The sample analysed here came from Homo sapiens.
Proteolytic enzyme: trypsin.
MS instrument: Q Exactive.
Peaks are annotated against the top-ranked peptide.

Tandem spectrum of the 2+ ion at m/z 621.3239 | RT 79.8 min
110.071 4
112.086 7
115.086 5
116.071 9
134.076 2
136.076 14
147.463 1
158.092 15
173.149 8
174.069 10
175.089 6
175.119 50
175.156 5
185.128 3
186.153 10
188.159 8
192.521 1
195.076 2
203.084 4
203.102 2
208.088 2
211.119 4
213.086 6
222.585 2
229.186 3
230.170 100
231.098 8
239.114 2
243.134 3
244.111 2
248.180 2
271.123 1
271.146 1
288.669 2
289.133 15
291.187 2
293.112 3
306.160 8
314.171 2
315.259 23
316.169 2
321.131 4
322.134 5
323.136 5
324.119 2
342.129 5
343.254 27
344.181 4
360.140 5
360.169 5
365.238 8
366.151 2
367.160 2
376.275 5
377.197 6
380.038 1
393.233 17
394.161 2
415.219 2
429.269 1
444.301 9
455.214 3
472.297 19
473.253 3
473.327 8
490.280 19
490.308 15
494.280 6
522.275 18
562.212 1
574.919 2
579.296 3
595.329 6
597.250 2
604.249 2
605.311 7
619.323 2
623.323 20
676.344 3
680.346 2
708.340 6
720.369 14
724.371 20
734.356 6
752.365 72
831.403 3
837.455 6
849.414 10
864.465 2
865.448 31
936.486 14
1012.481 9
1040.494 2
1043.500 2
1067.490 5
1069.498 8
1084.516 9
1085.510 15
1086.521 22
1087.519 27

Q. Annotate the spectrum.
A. 175.12 y1 +R; 306.16 y2 +M; 377.20 y3 +A; 490.28 y4 +L; 619.32 y5 +E; 720.37 y6 +T; 849.41 y7 +E; 393.23 b1 +(+229.16)-Y; 522.28 b2 +E; 623.32 b3 +T; 752.37 b4 +E; 865.45 b5 +L; 936.49 b6 +A; 158.09 y1-NH3; 289.13 y2-NH3; 360.17 y3-NH3; 473.25 y4-NH3; 831.40 y7-H2O; 605.31 b3-H2O; 734.36 b4-H2O; 365.24 a1; 494.28 a2; 595.33 a3; 724.37 a4; 837.46 a5; 175.09 AM-CO internal; 185.13 LA internal; 203.08 AM internal; 203.10 ET-CO internal; 213.09 ET-H2O internal; 231.10 ET internal; 243.13 EL internal; 314.17 ELA internal; 316.17 LAM internal; 342.13 ETE-H2O internal; 344.18 TEL internal; 360.14 ETE internal; 415.22 TELA internal; 112.09 imm(R-NH3); 136.08 imm(Y); 230.17 tag ion

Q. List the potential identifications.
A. (+229.16)-YETELAMR
Estimated confidence: 99%

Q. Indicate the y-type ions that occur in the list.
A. y1, y2, y3, y4, y5, y6 and y7.

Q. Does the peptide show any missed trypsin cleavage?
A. No site was missed.

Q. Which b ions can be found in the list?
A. b1, b2, b3, b4, b5 and b6.

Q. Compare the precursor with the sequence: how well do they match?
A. Compared with the calculated m/z (621.3235), the error amounts to +0.6 ppm.